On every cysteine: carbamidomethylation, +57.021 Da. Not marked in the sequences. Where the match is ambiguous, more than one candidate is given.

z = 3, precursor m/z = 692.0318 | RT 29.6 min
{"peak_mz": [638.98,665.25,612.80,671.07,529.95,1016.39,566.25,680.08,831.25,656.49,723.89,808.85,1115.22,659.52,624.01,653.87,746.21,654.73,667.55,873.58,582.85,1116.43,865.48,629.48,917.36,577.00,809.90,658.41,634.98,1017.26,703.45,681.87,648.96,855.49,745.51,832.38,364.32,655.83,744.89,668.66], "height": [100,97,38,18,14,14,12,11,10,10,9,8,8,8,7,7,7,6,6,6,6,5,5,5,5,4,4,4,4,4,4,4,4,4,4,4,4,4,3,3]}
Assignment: LGASEKDAEDVKKHPFFR, probable
Molecular formula: C93H144N26O28; Monoisotopic mass: 2073.0643 Da; Error: +4.4 ppm; Bonds covered: 8 of 17; Source protein: Serine/threonine-protein kinase N2 (PKN2, Q16513); Position in protein: 900-917; Protein's organism: Homo sapiens; Precursor neutral mass: 2073.074 Da; Residues the ladder does not order: L1-S4, D7-D10, P15-R18
Peaks accounted for:
- y8 2+ or b15-H2O 3+, 529.95
- y4, 566.25
- y5, 703.45
- y12 2+, 744.89
- y13 2+, 808.85
- y6, 831.25
- y6 iso1, 832.38
- y14 2+, 873.58
- b10, 1016.39
- b10 iso1, 1017.26
- b11, 1115.22

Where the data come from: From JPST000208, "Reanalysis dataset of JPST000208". Derived from Homo sapiens. Sample conditions: material: cultured cells; health: colorectal cancer; mixed cell lines: SW480 (non-metastatic) and SW620 (metastatic). Digest: trypsin. Spectra were acquired on LTQ Orbitrap Velos. MS2 resolution: low (0.5 m/z tolerance).